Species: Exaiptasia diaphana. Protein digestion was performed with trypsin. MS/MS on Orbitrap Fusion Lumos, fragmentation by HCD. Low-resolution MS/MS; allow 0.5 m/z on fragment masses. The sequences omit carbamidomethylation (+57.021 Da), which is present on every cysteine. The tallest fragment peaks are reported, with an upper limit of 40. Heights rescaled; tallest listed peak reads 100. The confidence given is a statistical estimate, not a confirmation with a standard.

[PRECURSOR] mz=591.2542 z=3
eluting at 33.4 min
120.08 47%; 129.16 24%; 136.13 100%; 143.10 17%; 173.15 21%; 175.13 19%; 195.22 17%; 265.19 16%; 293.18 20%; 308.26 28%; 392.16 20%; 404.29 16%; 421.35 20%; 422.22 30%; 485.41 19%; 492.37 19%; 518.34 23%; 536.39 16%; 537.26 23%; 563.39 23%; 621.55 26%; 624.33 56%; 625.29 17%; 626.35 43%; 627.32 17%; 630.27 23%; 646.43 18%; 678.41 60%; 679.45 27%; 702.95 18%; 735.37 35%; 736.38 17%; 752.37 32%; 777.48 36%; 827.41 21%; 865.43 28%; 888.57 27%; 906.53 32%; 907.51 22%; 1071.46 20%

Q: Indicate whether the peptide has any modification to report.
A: None.

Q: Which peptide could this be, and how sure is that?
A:
#1 FGYYGLDESNPHGCR 99%

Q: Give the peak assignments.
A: 120.08 immonium F | 136.13 immonium Y | 175.13 y1+ | 265.19 y4++ | 392.16 y3+ | 536.39 y9++ | 621.55 y11++ | 626.35 y5+ | 627.32 y5+ isotope | 702.95 y12++ | 827.41 y7+ | 1071.46 y9+